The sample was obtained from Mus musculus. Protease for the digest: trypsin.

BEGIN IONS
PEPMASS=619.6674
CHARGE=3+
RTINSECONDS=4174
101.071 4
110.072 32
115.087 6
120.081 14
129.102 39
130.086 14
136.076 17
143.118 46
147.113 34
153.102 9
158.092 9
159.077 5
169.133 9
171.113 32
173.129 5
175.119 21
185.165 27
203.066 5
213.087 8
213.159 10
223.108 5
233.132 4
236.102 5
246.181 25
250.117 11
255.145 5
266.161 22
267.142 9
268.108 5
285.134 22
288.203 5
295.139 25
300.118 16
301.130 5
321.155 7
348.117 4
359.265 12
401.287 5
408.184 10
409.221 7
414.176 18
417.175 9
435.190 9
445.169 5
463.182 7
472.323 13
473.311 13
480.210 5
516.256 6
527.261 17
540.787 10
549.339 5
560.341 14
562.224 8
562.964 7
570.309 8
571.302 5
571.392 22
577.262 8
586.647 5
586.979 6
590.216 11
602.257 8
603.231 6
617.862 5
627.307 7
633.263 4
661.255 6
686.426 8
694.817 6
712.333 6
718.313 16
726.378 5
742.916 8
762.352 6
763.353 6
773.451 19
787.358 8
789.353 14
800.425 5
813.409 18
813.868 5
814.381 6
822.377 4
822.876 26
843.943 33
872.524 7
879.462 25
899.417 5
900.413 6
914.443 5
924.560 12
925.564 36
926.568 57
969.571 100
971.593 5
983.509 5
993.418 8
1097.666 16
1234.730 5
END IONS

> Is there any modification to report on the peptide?
No modifications to list.

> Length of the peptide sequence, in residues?
17 residues.

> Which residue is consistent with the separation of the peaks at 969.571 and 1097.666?
A gap of 128.095 fits lysine (K), residue mass 128.095.

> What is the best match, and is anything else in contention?
VASDSYHKPVSDVALLR
Match confidence: very strong, 99%
Not ruled out: none

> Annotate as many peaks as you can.
immonium H 110.072 | immonium Y 136.076 | a2 143.118 | b2-H2O 153.102 | y1-NH3 158.092 | b2 171.113 | y1 175.119 | y2 288.203 | y3 401.287 | y4 472.323 | SYHK internal 516.256 | y10++ 549.339 | y15+++ 562.964 | y5 571.392 | y16+++ 586.647 | y16+++ iso1 586.979 | y11++ 617.862 | y13++ 742.916 | y7 773.451 | y14++ 800.425 | y15++ 843.943 | y8 872.524 | y16++ 879.462 | y9 969.571 | y10 1097.666 | y11 1234.730